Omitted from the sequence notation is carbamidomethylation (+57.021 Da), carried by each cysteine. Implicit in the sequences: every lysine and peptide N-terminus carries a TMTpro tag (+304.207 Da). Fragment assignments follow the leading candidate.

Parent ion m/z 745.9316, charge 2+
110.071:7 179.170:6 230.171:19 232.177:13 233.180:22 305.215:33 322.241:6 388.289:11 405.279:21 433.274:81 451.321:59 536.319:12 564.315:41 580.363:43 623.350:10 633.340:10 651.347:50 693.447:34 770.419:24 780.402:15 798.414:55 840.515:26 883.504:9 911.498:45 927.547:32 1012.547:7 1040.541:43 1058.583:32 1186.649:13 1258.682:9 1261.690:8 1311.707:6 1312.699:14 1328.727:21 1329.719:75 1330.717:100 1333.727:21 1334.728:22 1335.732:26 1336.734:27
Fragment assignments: 451.321 is y1 | 580.363 is y2 | 693.447 is y3 | 840.515 is y4 | 927.547 is y5 | 1058.583 is y6 | 433.274 is b1 | 564.315 is b2 | 651.347 is b3 | 798.414 is b4 | 911.498 is b5 | 1040.541 is b6 | 633.340 is b3-H2O | 780.402 is b4-H2O | 405.279 is a1 | 536.319 is a2 | 623.350 is a3 | 770.419 is a4 | 883.504 is a5 | 1012.547 is a6 | 305.215 is whole tag
ID: QMSFLEK
Confidence: confident
Formula: C55[13C]14H113N11[15N]4O18S; Calculated mass: 1489.8460 Da; Share of listed intensity explained: 62%; Neutral mass: 1489.849 Da; Residues whose order the peaks leave open: none

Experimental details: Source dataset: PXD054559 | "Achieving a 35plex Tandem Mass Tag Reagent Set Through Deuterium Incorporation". The analysed material came from Homo sapiens. Experimental condition: material: cells. Proteins were cut into peptides with trypsin. Fragment ions were generated by HCD.